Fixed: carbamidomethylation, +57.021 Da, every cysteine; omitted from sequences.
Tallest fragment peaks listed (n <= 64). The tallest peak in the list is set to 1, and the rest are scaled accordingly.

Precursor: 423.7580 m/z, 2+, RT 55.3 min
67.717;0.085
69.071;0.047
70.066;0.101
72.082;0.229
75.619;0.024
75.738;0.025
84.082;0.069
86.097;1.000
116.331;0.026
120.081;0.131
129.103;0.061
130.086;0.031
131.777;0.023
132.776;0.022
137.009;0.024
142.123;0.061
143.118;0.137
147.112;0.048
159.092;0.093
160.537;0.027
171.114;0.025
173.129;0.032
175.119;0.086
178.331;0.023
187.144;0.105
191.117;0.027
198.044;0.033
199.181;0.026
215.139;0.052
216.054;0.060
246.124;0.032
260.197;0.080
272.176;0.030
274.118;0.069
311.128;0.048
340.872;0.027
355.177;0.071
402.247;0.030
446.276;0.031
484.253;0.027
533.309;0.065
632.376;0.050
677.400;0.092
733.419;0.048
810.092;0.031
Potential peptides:
1. ITVSWLK (confidence 95%)
Mods: none; Calculated mass: 845.5011 Da; Error: +0.4 ppm; Share of listed intensity explained: 60%; Stretches of unproven order: none
Peak annotations: {"y1": 147.112, "y2": 260.197, "y3": 446.276, "y4": 533.309, "y5": 632.376, "y6": 733.419, "b2": 215.139, "y1-H2O": 129.103, "y1-NH3": 130.086, "a2": 187.144, "int. SW-CO": 246.124, "int. SW": 274.118, "immonium V": 72.082, "immonium K-NH3": 84.082, "immonium L/I": 86.097, "immonium W": 159.092}

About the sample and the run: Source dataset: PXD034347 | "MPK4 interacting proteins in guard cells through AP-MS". This one is from Arabidopsis thaliana. Experimental condition: treatment: bait: anti-FLAG immunoprecipitation; extract: anti-FLAG immunoprecipitate. The proteins underwent trypsin digestion. The instrument in this experiment was Q Exactive; ions were fragmented by HCD.